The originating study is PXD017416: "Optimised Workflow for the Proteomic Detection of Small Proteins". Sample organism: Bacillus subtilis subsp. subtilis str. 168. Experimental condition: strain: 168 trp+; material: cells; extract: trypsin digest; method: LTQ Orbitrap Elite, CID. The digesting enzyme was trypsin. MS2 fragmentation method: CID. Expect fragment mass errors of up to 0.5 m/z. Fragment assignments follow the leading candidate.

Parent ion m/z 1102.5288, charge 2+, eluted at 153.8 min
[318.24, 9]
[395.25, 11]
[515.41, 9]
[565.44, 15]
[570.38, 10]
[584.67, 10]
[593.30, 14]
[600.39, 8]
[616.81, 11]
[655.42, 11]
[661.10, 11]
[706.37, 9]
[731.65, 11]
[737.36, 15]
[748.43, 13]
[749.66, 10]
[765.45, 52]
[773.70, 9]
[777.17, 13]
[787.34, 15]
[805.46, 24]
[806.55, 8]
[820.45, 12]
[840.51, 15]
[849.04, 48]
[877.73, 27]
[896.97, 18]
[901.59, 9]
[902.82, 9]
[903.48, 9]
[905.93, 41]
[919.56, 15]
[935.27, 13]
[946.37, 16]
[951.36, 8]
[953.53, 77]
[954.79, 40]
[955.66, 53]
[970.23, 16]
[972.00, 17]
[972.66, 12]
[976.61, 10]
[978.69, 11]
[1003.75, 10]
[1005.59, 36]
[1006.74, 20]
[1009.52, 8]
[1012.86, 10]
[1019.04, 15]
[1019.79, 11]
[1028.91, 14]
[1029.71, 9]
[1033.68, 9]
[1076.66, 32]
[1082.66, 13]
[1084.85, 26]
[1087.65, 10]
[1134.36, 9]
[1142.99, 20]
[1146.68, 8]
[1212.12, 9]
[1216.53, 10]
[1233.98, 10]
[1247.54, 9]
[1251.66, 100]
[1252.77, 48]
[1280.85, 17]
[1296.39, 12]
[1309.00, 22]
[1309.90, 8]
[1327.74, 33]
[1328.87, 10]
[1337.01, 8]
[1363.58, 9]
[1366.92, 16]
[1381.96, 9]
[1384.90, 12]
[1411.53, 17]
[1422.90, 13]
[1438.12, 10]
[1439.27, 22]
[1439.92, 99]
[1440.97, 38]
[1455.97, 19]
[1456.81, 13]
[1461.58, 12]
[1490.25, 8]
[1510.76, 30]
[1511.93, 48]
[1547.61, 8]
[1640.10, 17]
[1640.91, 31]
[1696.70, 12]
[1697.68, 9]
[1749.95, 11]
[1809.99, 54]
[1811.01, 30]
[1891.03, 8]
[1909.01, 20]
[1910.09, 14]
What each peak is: 1251.66: b11, 1439.92: b13, 953.53: y9, 1809.99: b17, 765.45: y7, 1252.77: b11 13C, 1440.97: b13 13C, 1005.59: b9, 1327.74: y12, 1811.01: b17 13C, 1510.76: b14, 1909.01: b18, 1006.74: b9 13C, 565.44: y5, 1910.09: b18 13C, 748.43: y7-NH3, 395.25: y3, 1087.65: b10-NH3, 1328.87: y12 13C, 318.24: b3, 1891.03: b18-H2O
Peptide call: AVFGC(cam)TLQQVFGMAEGLVNY 99%
Theoretical neutral mass: 2203.0442 Da; Intensity explained: 38%; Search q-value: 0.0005; From protein: 2,3-dihydroxybenzoate-AMP ligase (dhbE, P40871); Location: 320-339; Species: Bacillus subtilis; Cleavage: one end was not made by the enzyme